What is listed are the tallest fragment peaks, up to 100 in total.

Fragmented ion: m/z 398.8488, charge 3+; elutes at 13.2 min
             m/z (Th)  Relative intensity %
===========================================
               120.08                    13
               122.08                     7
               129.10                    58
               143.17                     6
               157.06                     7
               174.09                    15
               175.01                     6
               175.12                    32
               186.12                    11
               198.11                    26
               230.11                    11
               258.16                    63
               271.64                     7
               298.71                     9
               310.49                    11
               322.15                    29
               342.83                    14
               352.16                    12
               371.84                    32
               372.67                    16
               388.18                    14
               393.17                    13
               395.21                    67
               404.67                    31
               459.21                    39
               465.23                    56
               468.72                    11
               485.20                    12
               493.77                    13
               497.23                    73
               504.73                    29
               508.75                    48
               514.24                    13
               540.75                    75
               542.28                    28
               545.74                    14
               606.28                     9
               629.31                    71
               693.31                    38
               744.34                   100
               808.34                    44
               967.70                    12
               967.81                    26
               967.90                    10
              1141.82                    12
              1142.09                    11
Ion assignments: y1 (175.12), y2 (322.15), y3 (459.21), y3^2+ (230.11), y4 (606.28), y5 (693.31), y6 (808.34), y6^2+ (404.67), y7^2+ (468.72), y8^2+ (497.23), y9^2+ (540.75), y2-64 (258.16), y3-64 (395.21), y3-64^2+ (198.11), y4-64 (542.28), y5-64 (629.31), y6-64 (744.34), y6-64^2+ (372.67), y8-64^2+ (465.23), y9-64^2+ (508.75), b5-17 (485.20), a2 (174.09), precursor-17^3+ (393.17), internal SGKD (388.18), Imm-F (120.08)
Best candidate: NSGKDSFHM(+15.99)R (near certain, 99%)
Modified residues: oxidation on M9
Elemental formula: C48H75N17O17S
Bond coverage: 9 of 9
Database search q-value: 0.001
Residues whose order the peaks leave open: none

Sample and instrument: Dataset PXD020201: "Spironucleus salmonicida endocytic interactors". In terms of species, the sample is from Spironucleus salmonicida. Native anti-HA co-immunoprecipitation from wild-type and HA-CHC transgenic S. salmonicida trophozoites without cross-linking; SDS-PAGE, Instant blue staining, in-gel trypsin digestion; label-free LC-MS/MS on Orbitrap Fusion Lumos; Scaffold spectral-count filtering. Sample conditions: extract: native anti-HA co-immunoprecipitation eluate. Proteins were digested with trypsin. The spectra were recorded on Orbitrap Fusion Lumos.